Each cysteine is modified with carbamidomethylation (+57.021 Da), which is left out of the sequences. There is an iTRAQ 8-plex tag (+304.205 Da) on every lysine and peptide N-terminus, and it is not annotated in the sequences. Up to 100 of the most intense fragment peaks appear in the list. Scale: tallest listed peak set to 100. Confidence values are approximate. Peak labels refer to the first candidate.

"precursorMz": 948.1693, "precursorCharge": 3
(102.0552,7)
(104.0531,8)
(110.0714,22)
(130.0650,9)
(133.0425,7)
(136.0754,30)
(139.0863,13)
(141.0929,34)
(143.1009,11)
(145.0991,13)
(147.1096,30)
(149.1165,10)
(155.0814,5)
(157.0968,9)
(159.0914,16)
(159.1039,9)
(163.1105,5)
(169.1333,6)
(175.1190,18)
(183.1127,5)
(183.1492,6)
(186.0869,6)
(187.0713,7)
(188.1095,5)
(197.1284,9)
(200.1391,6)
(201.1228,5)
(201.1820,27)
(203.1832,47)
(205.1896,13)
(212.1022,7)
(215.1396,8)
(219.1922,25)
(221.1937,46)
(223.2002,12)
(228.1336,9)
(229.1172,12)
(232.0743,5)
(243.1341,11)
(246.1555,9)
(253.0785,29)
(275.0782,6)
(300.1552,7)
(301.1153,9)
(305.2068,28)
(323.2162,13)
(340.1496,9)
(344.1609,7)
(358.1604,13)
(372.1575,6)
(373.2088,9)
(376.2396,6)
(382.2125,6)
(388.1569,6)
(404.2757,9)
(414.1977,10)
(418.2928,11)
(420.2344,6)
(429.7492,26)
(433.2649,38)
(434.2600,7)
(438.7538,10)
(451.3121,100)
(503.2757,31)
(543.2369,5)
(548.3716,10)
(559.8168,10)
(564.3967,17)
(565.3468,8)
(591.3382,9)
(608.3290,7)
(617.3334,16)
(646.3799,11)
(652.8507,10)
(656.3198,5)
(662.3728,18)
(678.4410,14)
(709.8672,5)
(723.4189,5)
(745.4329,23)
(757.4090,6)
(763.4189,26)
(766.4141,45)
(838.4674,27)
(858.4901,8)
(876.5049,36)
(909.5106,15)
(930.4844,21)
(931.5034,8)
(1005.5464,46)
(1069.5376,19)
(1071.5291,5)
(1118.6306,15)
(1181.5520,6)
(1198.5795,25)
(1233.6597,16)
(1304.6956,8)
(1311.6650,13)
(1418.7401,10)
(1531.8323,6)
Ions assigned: 451.31: y1 +K; 564.40: y2 +I; 678.44: y3 +N; 838.47: y4 +C; 909.51: y5 +A; 1069.54: y6 +C; 1198.58: y7 +E; 1311.67: y8 +I; 433.26: b1 +Q; 591.34: b3 +GT; 662.37: b4 +A; 763.42: b5 +T; 876.50: b6 +I; 1005.55: b7 +E; 1118.63: b8 +L; 1233.66: b9 +D; 1304.70: b10 +A; 1418.74: b11 +N; 1531.83: b12 +L; 1181.55: y7-NH3; 858.49: b6-H2O; 300.16: int(LDA); 301.12: int(DAN); 340.15: int(ELD-H2O); 358.16: int(ELD); 414.20: int(LDAN); 102.06: imm. E; 133.04: imm. C(cam)
Putative peptide: QGTATIELDANLIECACNIK
How sure: 0.99
Formula: C106[13C]14H204N32[15N]2O40S2
Theoretical neutral mass: 2841.4826 Da
Share of listed intensity explained: 36%
Backbone bonds with an ion: 18 of 19
Source protein: Oplophorus-luciferin 2-monooxygenase non-catalytic subunit (C7M84_006062, A0A423TG08)
Protein positions: 305-324
Taxon: Penaeus vannamei
Neutral mass: 2841.486 Da

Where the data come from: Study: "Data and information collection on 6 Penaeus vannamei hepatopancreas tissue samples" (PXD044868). Source organism: Penaeus vannamei. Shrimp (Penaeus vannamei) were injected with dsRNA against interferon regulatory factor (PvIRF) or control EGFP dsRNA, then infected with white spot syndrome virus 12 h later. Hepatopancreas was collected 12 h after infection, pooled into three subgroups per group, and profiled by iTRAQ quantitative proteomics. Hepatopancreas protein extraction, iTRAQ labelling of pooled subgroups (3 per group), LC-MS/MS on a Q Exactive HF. Experimental condition: material: hepatopancreas; treatment: white spot syndrome virus infection; time: 12 h post infection. The proteins underwent trypsin digestion. For these measurements the instrument was Q Exactive HF.